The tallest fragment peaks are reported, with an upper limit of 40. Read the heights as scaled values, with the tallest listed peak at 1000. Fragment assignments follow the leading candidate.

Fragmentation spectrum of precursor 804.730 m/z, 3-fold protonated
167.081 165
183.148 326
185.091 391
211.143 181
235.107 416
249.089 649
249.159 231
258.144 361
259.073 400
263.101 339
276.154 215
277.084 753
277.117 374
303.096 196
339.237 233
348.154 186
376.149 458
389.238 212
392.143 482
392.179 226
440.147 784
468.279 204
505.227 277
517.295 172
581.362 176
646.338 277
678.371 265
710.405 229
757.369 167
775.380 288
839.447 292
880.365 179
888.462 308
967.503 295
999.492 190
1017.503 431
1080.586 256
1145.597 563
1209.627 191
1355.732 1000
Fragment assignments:
- int LP-CO, 183.148
- int LP, 211.143
- int DF-CO, 235.107
- a2, 249.089
- y2-H2O, 258.144
- b2-H2O, 259.073
- int DF, 263.101
- y2, 276.154
- b2, 277.084
- int FE, 277.117
- int PIK, 339.237
- b3-CH4SO, 376.149
- y3, 389.238
- int DFE, 392.143
- int YLD, 392.179
- b3, 440.147
- int PIKE, 468.279
- int LDFE, 505.227
- y4, 517.295
- int PIKEL, 581.362
- y5, 646.338
- y11++, 678.371
- int PIKELE, 710.405
- y6-H2O, 757.369
- y6, 775.380
- b7-CH4SO, 880.365
- y7, 888.462
- y8-H2O, 999.492
- y8, 1017.503
- y9, 1145.597
- y11, 1355.732
ID: M(ox)EYLDFELPIKELEEQLEK, 0.99
Formula: C109H170N22O37S
Intensity explained: 83%
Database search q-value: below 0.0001
Residues the ladder does not order: M1-E2, L4-L8, P9-I10, E18-K19

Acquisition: The sample analysed here came from Flavobacterium johnsoniae UW101. Sample details: strain: UW101; material: soluble fraction; extract: SDS-PAGE gel bands, trypsin digest. Peptides were generated by digestion with trypsin. The data come from Orbitrap Fusion Lumos.